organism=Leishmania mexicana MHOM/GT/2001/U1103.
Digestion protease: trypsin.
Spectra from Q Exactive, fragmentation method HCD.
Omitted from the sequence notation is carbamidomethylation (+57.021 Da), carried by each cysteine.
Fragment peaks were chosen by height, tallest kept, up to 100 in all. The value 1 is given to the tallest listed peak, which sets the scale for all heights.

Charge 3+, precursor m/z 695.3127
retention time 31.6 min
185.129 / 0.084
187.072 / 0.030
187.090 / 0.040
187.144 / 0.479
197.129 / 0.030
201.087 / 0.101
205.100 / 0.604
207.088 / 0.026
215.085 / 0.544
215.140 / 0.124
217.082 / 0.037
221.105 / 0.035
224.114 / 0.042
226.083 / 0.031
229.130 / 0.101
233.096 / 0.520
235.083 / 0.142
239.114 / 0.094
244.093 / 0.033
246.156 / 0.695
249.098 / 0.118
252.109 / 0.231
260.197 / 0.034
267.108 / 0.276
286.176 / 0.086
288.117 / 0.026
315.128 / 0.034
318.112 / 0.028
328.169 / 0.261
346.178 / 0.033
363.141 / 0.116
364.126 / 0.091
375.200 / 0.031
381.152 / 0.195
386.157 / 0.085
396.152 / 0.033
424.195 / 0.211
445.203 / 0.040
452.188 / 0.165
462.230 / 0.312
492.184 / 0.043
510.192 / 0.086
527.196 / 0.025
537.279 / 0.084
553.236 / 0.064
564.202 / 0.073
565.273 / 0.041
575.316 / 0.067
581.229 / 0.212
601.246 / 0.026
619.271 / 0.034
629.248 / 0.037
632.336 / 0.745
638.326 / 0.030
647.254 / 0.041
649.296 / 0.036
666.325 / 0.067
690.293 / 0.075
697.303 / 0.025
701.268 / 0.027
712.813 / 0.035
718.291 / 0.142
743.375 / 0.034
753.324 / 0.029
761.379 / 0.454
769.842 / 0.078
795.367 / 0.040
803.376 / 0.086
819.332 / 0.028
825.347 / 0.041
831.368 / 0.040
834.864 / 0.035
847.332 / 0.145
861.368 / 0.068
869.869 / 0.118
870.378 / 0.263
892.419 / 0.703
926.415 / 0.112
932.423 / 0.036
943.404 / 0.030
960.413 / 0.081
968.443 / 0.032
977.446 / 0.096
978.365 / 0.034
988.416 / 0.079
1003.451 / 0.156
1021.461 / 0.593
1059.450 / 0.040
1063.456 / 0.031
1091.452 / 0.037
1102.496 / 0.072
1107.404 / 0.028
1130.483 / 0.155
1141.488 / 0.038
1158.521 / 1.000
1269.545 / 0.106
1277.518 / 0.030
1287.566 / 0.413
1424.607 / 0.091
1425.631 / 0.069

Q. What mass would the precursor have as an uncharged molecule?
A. It is 2082.916 Da, since (m/z − 1.00728) × 3 gives that value.

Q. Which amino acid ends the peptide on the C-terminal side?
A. That is arginine (R).

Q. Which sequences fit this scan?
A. MTIAENHEHEMEGLSEAR
Match confidence: 0.99

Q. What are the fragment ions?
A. y10 (1158.521); y6 (632.336); y8 (892.419); y2 (246.156); a2 (205.100); y9 (1021.461); b2-H2O (215.085); b2 (233.096); int. TI-CO (187.144); y7 (761.379); y11 (1287.566); y4 (462.230); int. HE (267.108); b3-H2O (328.169); int. NH (252.109); int. ENH (381.152); int. AENH (452.188); y9-H2O (1003.451); b12-NH3 2+ (718.291); int. TI (215.140); int. HE-H2O (249.098); y15 2+ (869.869); int. ENH-H2O (363.141); b8 (926.415); y11-H2O (1269.545); y2-NH3 (229.130); int. AE (201.087); int. HE-CO (239.114); y12 (1424.607); int. TIA (286.176); int. ENHE (510.192); int. IA (185.129); y13 2+ (769.842); y15-NH3 2+ (861.368); y5 (575.316); int. NH-CO (224.114); y14-H2O 2+ (825.347); y4-NH3 (445.203); y10-NH3 (1141.488); int. SE (217.082); y12 2+ (712.813); int. AEN (315.128); y7-H2O (743.375); int. EHE (396.152); int. EN (244.093); b3 (346.178); int. EN-H2O (226.083); y3 (375.200); b9 (1063.456); int. TI-H2O (197.129); int. EG (187.072); int. MEG (318.112); int. SEA (288.117)

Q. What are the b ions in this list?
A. b2, b3, b8 and b9.

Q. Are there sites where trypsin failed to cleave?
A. Count: 0.

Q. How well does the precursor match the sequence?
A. The m/z should be 695.3106 in theory, so the error is +3.1 ppm.